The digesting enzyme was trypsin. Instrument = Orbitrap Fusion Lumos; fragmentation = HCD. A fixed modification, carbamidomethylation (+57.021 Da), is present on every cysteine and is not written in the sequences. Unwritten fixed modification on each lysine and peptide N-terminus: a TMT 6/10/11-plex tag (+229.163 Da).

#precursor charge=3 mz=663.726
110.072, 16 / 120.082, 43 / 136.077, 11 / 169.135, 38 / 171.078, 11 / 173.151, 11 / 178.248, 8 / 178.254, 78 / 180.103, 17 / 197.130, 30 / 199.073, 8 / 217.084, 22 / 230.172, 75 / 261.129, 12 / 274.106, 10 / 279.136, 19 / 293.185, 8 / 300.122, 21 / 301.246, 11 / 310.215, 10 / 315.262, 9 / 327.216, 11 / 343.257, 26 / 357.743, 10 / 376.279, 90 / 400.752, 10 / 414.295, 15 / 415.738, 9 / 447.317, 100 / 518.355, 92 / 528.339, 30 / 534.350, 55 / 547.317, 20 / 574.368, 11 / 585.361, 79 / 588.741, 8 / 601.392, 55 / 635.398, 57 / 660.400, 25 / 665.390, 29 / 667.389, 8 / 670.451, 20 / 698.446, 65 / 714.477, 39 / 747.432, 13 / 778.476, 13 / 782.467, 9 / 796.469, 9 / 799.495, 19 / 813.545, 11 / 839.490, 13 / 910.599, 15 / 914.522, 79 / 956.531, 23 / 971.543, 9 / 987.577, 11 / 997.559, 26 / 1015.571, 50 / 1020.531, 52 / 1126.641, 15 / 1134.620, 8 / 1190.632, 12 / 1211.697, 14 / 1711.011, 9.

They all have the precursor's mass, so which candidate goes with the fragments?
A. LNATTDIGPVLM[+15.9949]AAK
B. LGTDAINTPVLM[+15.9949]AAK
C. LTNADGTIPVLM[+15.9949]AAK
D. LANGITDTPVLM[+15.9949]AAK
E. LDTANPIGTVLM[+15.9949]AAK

D = LANGITDTPVLM[+15.9949]AAK. For the b and y ions, the match counts are 9 for A, 9 for B, 8 for C, 14 for D and 7 for E.

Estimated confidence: almost certain
Ions assigned: y2 at 447.317, y3 at 518.355, y1 at 376.279, b4 at 585.361, b7 at 914.522, cleaved tag at 230.172, b5 at 698.446, y4-CH4SO at 601.392, b8 at 1015.571, y5-CH4SO at 714.477, int(PV-CO) at 169.135, b3 at 528.339, int(PV) at 197.130, y4 at 665.390, b8-H2O at 997.559, b1 at 343.257, int(TD) at 217.084, a5 at 670.451, b6 at 799.495, b2 at 414.295, y7-CH4SO at 910.599, b10 at 1211.697, y5 at 778.476, int(LM[+15.9949]) at 261.129, y6-CH4SO at 813.545, a8 at 987.577, int(PVL) at 310.215, b6-NH3 at 782.467, a1 at 315.262, int(TD-H2O) at 199.073